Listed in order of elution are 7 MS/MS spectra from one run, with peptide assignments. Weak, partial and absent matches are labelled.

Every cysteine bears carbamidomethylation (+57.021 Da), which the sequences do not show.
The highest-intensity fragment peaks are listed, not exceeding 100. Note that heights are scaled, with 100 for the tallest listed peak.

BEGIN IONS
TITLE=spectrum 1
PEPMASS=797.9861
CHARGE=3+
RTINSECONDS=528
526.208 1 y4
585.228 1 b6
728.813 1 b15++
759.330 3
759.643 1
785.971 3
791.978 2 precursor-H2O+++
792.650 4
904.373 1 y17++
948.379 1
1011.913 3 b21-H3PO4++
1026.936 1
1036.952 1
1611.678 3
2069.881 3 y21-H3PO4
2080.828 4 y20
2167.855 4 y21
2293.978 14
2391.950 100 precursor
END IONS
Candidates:
  SHSDASVGSHSSTESEHGSSS(+79.97)PR: 70%
  SHSDASVGSHSSTESEHGSS(+79.97)SPR: 15%
  another sequence or form: 15%
Organism: Homo sapiens

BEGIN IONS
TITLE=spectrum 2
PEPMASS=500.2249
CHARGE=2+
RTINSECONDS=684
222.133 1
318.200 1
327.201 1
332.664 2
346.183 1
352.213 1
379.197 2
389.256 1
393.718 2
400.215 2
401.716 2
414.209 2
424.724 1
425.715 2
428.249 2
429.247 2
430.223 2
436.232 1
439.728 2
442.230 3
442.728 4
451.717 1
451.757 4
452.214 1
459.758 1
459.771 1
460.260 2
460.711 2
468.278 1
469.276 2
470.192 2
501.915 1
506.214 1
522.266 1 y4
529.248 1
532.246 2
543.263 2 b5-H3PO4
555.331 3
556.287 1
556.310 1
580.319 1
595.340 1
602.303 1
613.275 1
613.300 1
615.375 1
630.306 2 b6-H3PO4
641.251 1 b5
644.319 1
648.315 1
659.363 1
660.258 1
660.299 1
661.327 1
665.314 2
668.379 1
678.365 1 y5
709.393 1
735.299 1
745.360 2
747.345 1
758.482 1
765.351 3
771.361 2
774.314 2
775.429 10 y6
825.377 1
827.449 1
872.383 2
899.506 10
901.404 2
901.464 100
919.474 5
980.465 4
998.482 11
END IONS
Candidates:
  GS(+79.97)PRYSPR: 90%
Organism: Homo sapiens

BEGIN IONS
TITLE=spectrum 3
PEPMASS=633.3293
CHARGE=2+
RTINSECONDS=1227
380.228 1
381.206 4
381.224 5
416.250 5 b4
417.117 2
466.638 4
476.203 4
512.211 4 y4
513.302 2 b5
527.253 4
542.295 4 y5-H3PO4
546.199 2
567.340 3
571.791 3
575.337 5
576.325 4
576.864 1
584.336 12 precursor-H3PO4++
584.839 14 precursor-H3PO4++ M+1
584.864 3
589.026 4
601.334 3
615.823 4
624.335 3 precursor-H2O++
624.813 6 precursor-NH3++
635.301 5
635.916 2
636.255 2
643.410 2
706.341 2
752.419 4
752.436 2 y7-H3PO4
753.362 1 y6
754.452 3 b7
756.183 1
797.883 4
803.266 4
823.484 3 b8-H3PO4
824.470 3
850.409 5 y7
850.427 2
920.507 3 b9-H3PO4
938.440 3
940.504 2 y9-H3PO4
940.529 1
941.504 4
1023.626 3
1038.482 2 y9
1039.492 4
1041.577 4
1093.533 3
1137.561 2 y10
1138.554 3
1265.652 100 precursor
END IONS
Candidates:
  KVTSPLQS(+79.97)PTK: 85%
  KVTSPLQSPT(+79.97)K: 15%
Organism: Homo sapiens

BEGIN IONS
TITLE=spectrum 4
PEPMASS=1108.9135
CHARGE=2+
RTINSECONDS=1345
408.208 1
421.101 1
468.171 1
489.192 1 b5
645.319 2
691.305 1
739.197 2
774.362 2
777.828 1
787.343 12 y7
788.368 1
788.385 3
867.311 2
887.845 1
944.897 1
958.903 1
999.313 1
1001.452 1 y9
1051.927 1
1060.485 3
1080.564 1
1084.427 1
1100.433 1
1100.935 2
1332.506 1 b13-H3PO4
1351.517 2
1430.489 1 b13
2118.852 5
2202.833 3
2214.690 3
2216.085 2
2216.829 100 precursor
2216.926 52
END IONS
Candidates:
  GSSEQAES(+79.97)DNMDVPPEDDSK: 55%
  another sequence or form: 45%

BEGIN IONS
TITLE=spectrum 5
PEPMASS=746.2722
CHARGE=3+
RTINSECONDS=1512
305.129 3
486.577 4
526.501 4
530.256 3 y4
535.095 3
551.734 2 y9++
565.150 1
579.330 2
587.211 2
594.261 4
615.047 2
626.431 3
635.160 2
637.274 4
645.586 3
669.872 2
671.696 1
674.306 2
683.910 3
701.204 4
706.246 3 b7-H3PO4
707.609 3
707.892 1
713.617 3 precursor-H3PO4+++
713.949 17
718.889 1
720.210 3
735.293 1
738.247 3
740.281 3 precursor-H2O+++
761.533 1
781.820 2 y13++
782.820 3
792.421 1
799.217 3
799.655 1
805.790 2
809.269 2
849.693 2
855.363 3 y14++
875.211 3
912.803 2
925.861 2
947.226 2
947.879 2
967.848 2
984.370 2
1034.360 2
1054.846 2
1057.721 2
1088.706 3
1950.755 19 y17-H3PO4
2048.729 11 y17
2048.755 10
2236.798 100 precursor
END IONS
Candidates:
  GMGS(+79.97)DFEDSEDREGDPEER: 90%
Organism: Homo sapiens

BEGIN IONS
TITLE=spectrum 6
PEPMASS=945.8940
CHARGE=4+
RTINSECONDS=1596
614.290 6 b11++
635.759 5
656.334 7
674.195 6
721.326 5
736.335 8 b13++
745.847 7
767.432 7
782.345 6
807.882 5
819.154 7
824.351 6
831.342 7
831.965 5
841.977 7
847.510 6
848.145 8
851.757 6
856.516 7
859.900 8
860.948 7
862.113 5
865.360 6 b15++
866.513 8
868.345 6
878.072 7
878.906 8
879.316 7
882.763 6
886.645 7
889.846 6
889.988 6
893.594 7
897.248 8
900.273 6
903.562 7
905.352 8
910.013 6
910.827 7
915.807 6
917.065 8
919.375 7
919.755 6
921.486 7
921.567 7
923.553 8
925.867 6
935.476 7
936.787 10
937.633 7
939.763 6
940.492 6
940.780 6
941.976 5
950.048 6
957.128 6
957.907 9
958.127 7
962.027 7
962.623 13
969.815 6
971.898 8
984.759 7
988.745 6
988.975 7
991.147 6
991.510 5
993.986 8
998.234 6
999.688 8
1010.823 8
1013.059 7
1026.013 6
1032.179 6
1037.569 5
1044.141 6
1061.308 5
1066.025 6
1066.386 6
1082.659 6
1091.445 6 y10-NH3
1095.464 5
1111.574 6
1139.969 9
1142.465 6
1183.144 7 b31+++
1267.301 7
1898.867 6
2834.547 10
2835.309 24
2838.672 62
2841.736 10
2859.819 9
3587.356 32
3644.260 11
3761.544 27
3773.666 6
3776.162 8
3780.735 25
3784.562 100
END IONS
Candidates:
  IKEEPVSEEGEEDEEQEAEEEPMDTS(+79.97)PSGLHSK: 35%
  IKEEPVSEEGEEDEEQEAEEEPMDTSPS(+79.97)GLHSK: 5%
  IKEEPVSEEGEEDEEQEAEEEPMDTSPSGLHS(+79.97)K: 5%
  IKEEPVSEEGEEDEEQEAEEEPMDT(+79.97)SPSGLHSK: 5%
  another sequence or form: 50%

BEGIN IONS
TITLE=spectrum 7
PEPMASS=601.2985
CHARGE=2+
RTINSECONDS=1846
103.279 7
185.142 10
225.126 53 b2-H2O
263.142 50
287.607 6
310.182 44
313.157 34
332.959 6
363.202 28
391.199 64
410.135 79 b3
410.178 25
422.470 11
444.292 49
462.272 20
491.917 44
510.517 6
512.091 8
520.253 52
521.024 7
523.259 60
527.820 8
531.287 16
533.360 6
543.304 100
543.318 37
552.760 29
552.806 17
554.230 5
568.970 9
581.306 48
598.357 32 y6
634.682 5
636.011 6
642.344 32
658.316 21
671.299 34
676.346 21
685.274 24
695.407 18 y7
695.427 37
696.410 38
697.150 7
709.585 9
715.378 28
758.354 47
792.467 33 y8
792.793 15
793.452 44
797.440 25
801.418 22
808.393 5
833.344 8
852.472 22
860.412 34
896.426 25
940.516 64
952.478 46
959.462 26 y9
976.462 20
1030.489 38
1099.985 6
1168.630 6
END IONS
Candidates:
  ELS(+79.97)PPPGLPSK: 90%
Organism: Homo sapiens

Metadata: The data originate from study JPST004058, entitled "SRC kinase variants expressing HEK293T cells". The biological material was derived from Homo sapiens. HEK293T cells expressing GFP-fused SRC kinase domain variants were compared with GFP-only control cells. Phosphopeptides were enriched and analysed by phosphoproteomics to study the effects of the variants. Sample conditions: strain: HEK293T; material: cell lysate; extract: TiO2 phosphopeptide enrichment; genotype: GFP only (control). The digestion used trypsin.